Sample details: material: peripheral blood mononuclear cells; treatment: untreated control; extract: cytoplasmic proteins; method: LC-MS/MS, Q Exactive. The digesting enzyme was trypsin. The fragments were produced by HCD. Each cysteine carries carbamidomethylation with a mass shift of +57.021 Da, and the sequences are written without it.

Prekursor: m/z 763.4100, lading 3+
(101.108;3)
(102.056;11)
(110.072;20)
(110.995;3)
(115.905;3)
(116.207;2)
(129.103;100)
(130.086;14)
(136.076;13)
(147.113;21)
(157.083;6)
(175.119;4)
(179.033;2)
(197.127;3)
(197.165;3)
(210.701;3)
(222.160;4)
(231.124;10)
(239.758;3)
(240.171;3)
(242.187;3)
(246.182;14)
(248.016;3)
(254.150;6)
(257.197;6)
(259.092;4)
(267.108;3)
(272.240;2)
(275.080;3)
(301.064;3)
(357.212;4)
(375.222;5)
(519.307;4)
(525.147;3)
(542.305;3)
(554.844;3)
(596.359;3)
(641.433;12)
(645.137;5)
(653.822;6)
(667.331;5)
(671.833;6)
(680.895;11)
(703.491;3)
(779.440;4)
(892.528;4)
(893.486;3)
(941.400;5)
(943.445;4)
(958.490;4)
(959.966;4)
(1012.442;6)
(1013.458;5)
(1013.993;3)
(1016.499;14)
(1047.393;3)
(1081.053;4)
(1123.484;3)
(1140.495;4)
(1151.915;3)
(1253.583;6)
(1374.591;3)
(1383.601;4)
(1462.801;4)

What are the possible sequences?
KKLTGIKHELQANCYEEVK
Est. probability: 99%
Runners-up: -

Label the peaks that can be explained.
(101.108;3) a1
(102.056;11) imm(E)
(110.072;20) imm(H)
(110.995;3) ?
(115.905;3) ?
(116.207;2) ?
(129.103;100) b2²⁺
(130.086;14) y1-NH3
(136.076;13) imm(Y)
(147.113;21) y1
(157.083;6) ?
(175.119;4) ?
(179.033;2) ?
(197.127;3) ?
(197.165;3) ?
(210.701;3) ?
(222.160;4) ?
(231.124;10) ?
(239.758;3) ?
(240.171;3) b2-NH3
(242.187;3) internal KL
(246.182;14) y2
(248.016;3) ?
(254.150;6) ?
(257.197;6) b2
(259.092;4) internal EE
(267.108;3) internal HE
(272.240;2) ?
(275.080;3) internal NC
(301.064;3) ?
(357.212;4) y3-H2O
(375.222;5) y3
(519.307;4) ?
(525.147;3) ?
(542.305;3) ?
(554.844;3) ?
(596.359;3) ?
(641.433;12) b6
(645.137;5) ?
(653.822;6) ?
(667.331;5) y5
(671.833;6) ?
(680.895;11) ?
(703.491;3) ?
(779.440;4) ?
(892.528;4) ?
(893.486;3) ?
(941.400;5) y7
(943.445;4) ?
(958.490;4) ?
(959.966;4) y16²⁺
(1012.442;6) y8
(1013.458;5) ?
(1013.993;3) ?
(1016.499;14) y17²⁺
(1047.393;3) ?
(1081.053;4) ?
(1123.484;3) y9-NH3
(1140.495;4) y9
(1151.915;3) ?
(1253.583;6) y10
(1374.591;3) ?
(1383.601;4) ?
(1462.801;4) ?